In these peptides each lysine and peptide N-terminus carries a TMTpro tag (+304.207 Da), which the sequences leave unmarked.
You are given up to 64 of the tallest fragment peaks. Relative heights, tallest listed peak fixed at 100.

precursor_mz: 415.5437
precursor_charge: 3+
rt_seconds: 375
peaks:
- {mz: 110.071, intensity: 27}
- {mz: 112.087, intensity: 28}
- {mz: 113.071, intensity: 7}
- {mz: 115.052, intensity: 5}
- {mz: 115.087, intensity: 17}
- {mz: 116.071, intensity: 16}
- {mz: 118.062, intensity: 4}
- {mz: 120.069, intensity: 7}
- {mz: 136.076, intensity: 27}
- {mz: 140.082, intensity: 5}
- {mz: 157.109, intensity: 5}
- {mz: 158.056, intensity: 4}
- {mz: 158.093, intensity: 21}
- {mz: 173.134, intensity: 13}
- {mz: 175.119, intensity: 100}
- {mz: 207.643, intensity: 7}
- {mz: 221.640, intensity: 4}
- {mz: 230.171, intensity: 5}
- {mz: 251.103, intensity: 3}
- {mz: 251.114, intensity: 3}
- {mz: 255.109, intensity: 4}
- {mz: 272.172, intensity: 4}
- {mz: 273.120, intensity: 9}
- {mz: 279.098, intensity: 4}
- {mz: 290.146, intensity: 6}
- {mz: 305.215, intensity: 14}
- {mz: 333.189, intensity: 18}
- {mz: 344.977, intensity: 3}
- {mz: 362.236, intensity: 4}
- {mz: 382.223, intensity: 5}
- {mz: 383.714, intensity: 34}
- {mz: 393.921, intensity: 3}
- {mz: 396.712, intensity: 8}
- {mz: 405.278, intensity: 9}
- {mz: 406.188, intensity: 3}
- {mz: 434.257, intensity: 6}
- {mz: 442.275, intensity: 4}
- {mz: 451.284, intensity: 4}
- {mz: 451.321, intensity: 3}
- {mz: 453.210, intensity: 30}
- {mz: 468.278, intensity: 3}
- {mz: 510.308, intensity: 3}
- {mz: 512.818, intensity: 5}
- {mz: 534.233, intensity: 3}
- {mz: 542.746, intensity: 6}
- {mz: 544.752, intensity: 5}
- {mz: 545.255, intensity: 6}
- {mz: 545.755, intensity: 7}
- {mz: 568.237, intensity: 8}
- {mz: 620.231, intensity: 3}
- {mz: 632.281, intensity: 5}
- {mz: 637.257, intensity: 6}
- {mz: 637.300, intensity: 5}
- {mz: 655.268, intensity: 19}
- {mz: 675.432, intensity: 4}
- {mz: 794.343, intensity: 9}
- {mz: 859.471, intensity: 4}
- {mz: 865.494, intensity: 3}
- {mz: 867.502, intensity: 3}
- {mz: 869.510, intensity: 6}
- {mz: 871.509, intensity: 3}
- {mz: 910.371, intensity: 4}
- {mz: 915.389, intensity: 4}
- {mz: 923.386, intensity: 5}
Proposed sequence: ERSDYDR
Conf.: near certain
Modified residues: only the fixed ones
Chemical formula: C45[13C]7H82N14[15N]2O19
Calculated mass: 1243.6118 Da
Error: -2.0 ppm
Intensity explained: 50%
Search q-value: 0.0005
Taxon: Homo sapiens
Measured neutral mass: 1243.609 Da
Residues whose order the peaks leave open: none
Identified fragments: 175.119: y1, 290.146: y2, 453.210: y3, 568.237: y4, 655.268: y5, 406.188: y6++, 434.257: b1, 396.712: b4++, 157.109: y1-H2O, 158.093: y1-NH3, 273.120: y2-NH3, 637.257: y5-H2O, 794.343: y6-NH3, 251.103: internal DY-CO, 279.098: internal DY, 112.087: immonium R-NH3, 136.076: immonium Y, 305.215: cleaved tag

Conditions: The sample comes from Homo sapiens. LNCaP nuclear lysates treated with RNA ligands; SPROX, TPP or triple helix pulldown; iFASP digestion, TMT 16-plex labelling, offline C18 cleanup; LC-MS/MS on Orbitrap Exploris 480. Conditions of this sample: strain: LNCaP; material: nuclear lysate. Peptides were produced with trypsin as the protease. Run on Orbitrap Exploris 480, fragmented with HCD.